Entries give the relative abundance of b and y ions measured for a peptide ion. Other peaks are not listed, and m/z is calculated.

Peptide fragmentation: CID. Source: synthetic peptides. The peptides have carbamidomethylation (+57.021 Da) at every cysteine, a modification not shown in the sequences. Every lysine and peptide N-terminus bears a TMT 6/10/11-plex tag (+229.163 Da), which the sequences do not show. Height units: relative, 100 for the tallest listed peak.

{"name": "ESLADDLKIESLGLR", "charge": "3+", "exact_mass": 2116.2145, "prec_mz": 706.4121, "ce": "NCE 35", "mzs": [359.2128, 446.2448, 458.3085, 545.3406, 559.3289, 572.8662, 629.4082, 630.3660, 665.8846, 674.3832, 686.9217, 722.4266, 744.4352, 745.3929, 779.9537, 786.9479, 787.4672, 830.4639, 836.4958, 860.4199, 880.0118, 887.0059, 915.5167, 972.0587, 973.5040], "intensities": [4, 2, 1, 12, 4, 4, 2, 100, 9, 7, 33, 4, 3, 24, 4, 12, 16, 4, 2, 34, 5, 3, 10, 13, 4], "ion": ["b_1", "b_2", "y_4", "y_5", "b_3", "y_8(2+)", "y_9(2+)", "b_4", "b_8(2+)", "y_6", "y_10(2+)", "b_9(2+)", "y_11(2+)", "b_5", "y_12(2+)", "b_10(2+)", "y_7", "b_11(2+)", "y_13(2+)", "b_6", "y_14(2+)", "b_12(2+)", "b_13(2+)", "b_14(2+)", "b_7"]}

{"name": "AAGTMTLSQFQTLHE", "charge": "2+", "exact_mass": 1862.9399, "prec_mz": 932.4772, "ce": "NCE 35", "mzs": [285.1194, 301.2073, 372.2444, 429.2659, 602.3038, 627.3097, 718.3480, 746.8586, 762.4017, 782.3772, 858.9507, 875.4858, 902.4366, 962.5178, 989.4687, 1090.5764, 1102.5527, 1203.6005, 1237.6448, 1334.6409, 1365.7034, 1435.6886, 1466.7511, 1492.7101, 1563.7472, 1579.8352], "intensities": [23, 6, 9, 2, 1, 2, 3, 5, 2, 12, 100, 55, 13, 26, 19, 42, 7, 10, 41, 6, 39, 4, 40, 9, 14, 81], "ion": ["y_2", "b_1", "b_2", "b_3", "y_10(2+)", "y_5", "y_12(2+)", "y_13(2+)", "b_6", "y_14(2+)", "b_14(2+)", "b_7", "y_7", "b_8", "y_8", "b_9", "y_9", "y_10", "b_10", "y_11", "b_11", "y_12", "b_12", "y_13", "y_14", "b_13"]}

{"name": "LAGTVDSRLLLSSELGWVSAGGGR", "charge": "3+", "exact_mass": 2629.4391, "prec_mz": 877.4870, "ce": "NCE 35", "mzs": [343.2543, 414.2914, 417.2205, 471.3128, 504.2525, 515.2982, 572.3605, 603.3209, 628.3822, 671.4290, 684.9243, 688.3519, 728.4402, 744.8939, 771.9563, 786.4559, 789.4002, 801.4359, 836.4776, 846.4217, 893.0196, 921.5303, 923.0025, 959.5057, 980.5160, 1014.5700, 1029.5890, 1064.1042, 1080.5740, 1088.5483, 1107.6202, 1109.0847, 1142.6731, 1144.6033, 1171.6495, 1175.5803, 1200.1603, 1228.6710, 1262.6124, 1375.6964, 1488.7805, 1601.8646], "intensities": [4, 4, 2, 2, 3, 3, 5, 4, 3, 4, 5, 2, 4, 2, 4, 66, 3, 3, 11, 44, 4, 9, 100, 8, 2, 8, 2, 6, 3, 4, 4, 7, 1, 17, 1, 3, 2, 5, 3, 2, 1, 2], "ion": ["b_1", "b_2", "y_5", "b_3", "y_6", "b_8(2+)", "b_4", "y_7", "b_10(2+)", "b_5", "b_11(2+)", "y_14(2+)", "b_12(2+)", "y_15(2+)", "b_13(2+)", "b_6", "y_8", "y_16(2+)", "b_14(2+)", "y_9", "b_15(2+)", "b_16(2+)", "y_18(2+)", "y_10", "y_19(2+)", "b_17(2+)", "b_8", "b_18(2+)", "y_21(2+)", "y_11", "b_19(2+)", "y_22(2+)", "b_9", "y_23(2+)", "b_21(2+)", "y_12", "b_22(2+)", "b_23(2+)", "y_13", "y_14", "y_15", "y_16"]}

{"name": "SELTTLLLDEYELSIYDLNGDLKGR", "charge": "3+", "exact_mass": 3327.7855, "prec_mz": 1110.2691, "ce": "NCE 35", "mzs": [351.7448, 446.2448, 494.7905, 551.3325, 559.3289, 589.3983, 660.3766, 690.3777, 702.4824, 746.9197, 761.4243, 817.5093, 846.9777, 874.5083, 911.4990, 987.5924, 988.5737, 993.0307, 1057.5520, 1100.6764, 1101.6577, 1115.0654, 1171.6075, 1215.7034, 1216.6847, 1284.6915, 1335.2155, 1344.7460, 1379.7480, 1385.7393, 1492.8322, 1507.8093, 1549.3335, 1577.8442, 1579.8641, 1636.8519, 1692.9482, 1749.9359, 1821.9908, 1836.9680, 1950.0520], "intensities": [35, 12, 11, 81, 12, 9, 7, 9, 26, 7, 25, 7, 18, 60, 14, 53, 42, 14, 100, 11, 44, 2, 19, 39, 37, 18, 12, 16, 42, 26, 14, 19, 11, 19, 30, 16, 12, 11, 4, 4, 2], "ion": ["y_4(2+)", "b_2", "y_7(2+)", "y_8(2+)", "b_3", "y_3", "b_4", "y_10(2+)", "y_4", "y_11(2+)", "b_5", "y_5", "y_13(2+)", "b_6", "y_14(2+)", "b_7", "y_7", "y_15(2+)", "y_16(2+)", "b_8", "y_8", "y_17(2+)", "y_18(2+)", "b_9", "y_9", "y_20(2+)", "y_21(2+)", "b_10", "y_10", "y_22(2+)", "y_11", "b_11", "b_23(2+)", "b_24(2+)", "y_12", "b_12", "y_13", "b_13", "y_14", "b_14", "b_15"]}

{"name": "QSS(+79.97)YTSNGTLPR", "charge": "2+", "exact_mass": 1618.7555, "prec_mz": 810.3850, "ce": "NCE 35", "mzs": [272.1717, 329.1876, 358.2288, 385.2558, 445.2608, 486.3035, 504.7591, 543.3250, 588.2582, 612.2592, 631.7743, 657.3679, 744.3999, 775.3225, 845.4476, 876.3702, 963.4022, 1008.5109, 1077.4452, 1134.4666, 1175.5093, 1235.5143, 1262.5413, 1348.5984, 1445.6511], "intensities": [23, 6, 24, 20, 15, 10, 9, 100, 9, 9, 5, 19, 59, 19, 20, 9, 10, 64, 27, 5, 5, 2, 12, 15, 14], "ion": ["y_2", "y_6(2+)", "b_1", "y_3", "b_2", "y_4", "y_9(2+)", "y_5", "y_10(2+)", "b_3", "y_11(2+)", "y_6", "y_7", "b_4", "y_8", "b_5", "b_6", "y_9", "b_7", "b_8", "y_10", "b_9", "y_11", "b_10", "b_11"]}

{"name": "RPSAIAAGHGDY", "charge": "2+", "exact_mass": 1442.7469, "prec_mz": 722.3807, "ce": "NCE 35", "mzs": [386.2713, 437.7063, 477.2901, 491.1885, 545.8196, 548.2100, 574.3303, 619.2471, 631.8438, 641.3932, 690.2842, 754.4773, 825.5144, 896.5515, 953.5730, 1058.4901], "intensities": [4, 1, 3, 4, 14, 2, 12, 3, 100, 21, 10, 5, 7, 8, 13, 5], "ion": ["b_1", "y_9(2+)", "b_8(2+)", "y_4", "b_9(2+)", "y_5", "b_10(2+)", "y_6", "b_11(2+)", "b_4", "y_7", "b_5", "b_6", "b_7", "b_8", "y_11"]}

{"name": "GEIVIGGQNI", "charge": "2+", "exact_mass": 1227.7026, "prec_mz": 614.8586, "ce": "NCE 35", "mzs": [246.1448, 374.2034, 416.2343, 431.2249, 488.2463, 529.3184, 628.3867, 700.3988, 741.4708, 798.4922, 813.4828, 855.5137, 983.5723, 1097.6152], "intensities": [13, 3, 3, 5, 63, 20, 72, 11, 100, 15, 3, 9, 37, 2], "ion": ["y_2", "y_3", "b_2", "y_4", "y_5", "b_3", "b_4", "y_7", "b_5", "b_6", "y_8", "b_7", "b_8", "b_9"]}

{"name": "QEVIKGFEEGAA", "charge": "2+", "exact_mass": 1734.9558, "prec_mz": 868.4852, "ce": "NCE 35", "mzs": [358.2288, 476.1987, 487.2714, 557.3552, 586.3398, 623.2672, 625.3531, 630.8895, 680.2886, 689.8744, 695.4108, 699.4238, 759.9321, 788.4427, 823.9614, 1037.5465, 1056.6818, 1113.7032, 1150.6306, 1249.6990, 1260.7716, 1378.7416, 1389.8142], "intensities": [8, 1, 21, 5, 16, 1, 1, 21, 2, 2, 64, 15, 86, 74, 100, 17, 7, 3, 12, 9, 2, 7, 1], "ion": ["b_1", "y_5", "b_2", "b_6(2+)", "b_3", "y_6", "y_10(2+)", "b_7(2+)", "y_7", "y_11(2+)", "b_8(2+)", "b_4", "b_9(2+)", "b_10(2+)", "b_11(2+)", "y_8", "b_5", "b_6", "y_9", "y_10", "b_7", "y_11", "b_8"]}

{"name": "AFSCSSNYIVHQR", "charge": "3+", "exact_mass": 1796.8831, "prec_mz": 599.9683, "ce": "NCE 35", "mzs": [175.1190, 220.6219, 270.1561, 301.2073, 303.1775, 326.6981, 408.2298, 440.2365, 448.2757, 465.2512, 508.7672, 535.3077, 539.3049, 552.2833, 632.2986, 652.3889, 675.8146, 695.3384, 748.3637, 749.3488, 782.3704, 812.3930, 815.4523, 869.4025, 929.4952, 983.4454, 1016.5272, 1103.5592, 1146.5087, 1259.5928, 1358.6613], "intensities": [3, 7, 4, 4, 17, 7, 14, 52, 15, 13, 9, 19, 100, 15, 6, 61, 5, 21, 26, 6, 22, 21, 23, 15, 12, 27, 3, 2, 15, 3, 5], "ion": ["y_1", "y_3(2+)", "y_4(2+)", "b_1", "y_2", "y_5(2+)", "y_6(2+)", "y_3", "b_2", "y_7(2+)", "y_8(2+)", "b_3", "y_4", "y_9(2+)", "y_10(2+)", "y_5", "y_11(2+)", "b_4", "b_11(2+)", "y_12(2+)", "b_5", "b_12(2+)", "y_6", "b_6", "y_7", "b_7", "y_8", "y_9", "b_8", "b_9", "b_10"]}

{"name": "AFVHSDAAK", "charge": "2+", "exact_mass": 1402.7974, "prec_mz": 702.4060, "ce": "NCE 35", "mzs": [301.2073, 376.2757, 429.2375, 443.7346, 447.3128, 448.2757, 478.7718, 514.7718, 518.3500, 547.3442, 552.3060, 633.3769, 684.4031, 720.4089, 771.4351, 857.4678, 886.4620, 956.5363, 957.4991, 1028.5363, 1103.6046], "intensities": [20, 25, 6, 3, 16, 51, 2, 1, 100, 65, 6, 22, 71, 46, 12, 79, 76, 29, 17, 16, 19], "ion": ["b_1", "y_1", "y_6(2+)", "b_6(2+)", "y_2", "b_2", "y_7(2+)", "b_8(2+)", "y_3", "b_3", "y_8(2+)", "y_4", "b_4", "y_5", "b_5", "y_6", "b_6", "y_7", "b_7", "b_8", "y_8"]}

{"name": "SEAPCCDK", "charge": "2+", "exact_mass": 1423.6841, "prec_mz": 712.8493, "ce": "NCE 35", "mzs": [317.2022, 376.2757, 446.2448, 454.7120, 490.2306, 491.3027, 517.2819, 614.3347, 651.3333, 774.3654, 811.3640, 908.4167, 934.3960, 979.4539, 1049.4230, 1108.4965], "intensities": [13, 76, 70, 5, 3, 7, 59, 4, 11, 4, 7, 100, 4, 49, 81, 8], "ion": ["b_1", "y_1", "b_2", "y_5(2+)", "y_6(2+)", "y_2", "b_3", "b_4", "y_3", "b_5", "y_4", "y_5", "b_6", "y_6", "b_7", "y_7"]}